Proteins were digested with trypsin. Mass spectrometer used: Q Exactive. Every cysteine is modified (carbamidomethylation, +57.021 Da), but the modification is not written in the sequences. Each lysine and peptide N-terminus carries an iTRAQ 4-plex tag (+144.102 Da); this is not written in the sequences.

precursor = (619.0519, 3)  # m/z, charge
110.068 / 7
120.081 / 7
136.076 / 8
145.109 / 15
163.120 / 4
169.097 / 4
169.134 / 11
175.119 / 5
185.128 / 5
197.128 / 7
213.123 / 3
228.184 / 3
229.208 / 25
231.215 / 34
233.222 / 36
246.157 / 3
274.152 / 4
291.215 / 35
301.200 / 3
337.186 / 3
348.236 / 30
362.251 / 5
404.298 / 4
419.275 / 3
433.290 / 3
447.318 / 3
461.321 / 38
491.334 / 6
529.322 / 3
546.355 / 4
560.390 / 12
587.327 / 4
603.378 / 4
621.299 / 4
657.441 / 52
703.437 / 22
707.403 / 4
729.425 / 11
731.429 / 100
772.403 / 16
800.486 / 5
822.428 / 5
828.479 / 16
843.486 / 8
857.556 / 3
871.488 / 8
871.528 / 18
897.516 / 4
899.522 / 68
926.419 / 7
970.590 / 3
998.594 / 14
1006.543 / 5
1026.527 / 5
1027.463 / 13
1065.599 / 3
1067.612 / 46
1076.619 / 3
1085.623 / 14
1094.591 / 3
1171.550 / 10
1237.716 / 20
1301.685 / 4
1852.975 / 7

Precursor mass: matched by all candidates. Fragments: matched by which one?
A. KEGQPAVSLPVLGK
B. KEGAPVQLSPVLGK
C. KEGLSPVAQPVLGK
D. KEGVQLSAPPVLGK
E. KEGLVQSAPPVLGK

Candidate A.

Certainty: confident, 98%
Assignments: 145.109 = cleaved tag | 169.097 = int. PA | 169.134 = int. PV-CO | 197.128 = int. PV | 291.215 = y1 | 348.236 = y2 | 461.321 = y3 | 529.322 = b2-NH3 | 546.355 = b2 | 560.390 = y4 | 603.378 = b3 | 657.441 = y5 | 703.437 = a4 | 731.429 = b4 | 800.486 = a5 | 828.479 = b5 | 857.556 = y7 | 871.528 = a6 | 899.522 = b6 | 970.590 = a7 | 998.594 = b7 | 1067.612 = b8-H2O | 1085.623 = b8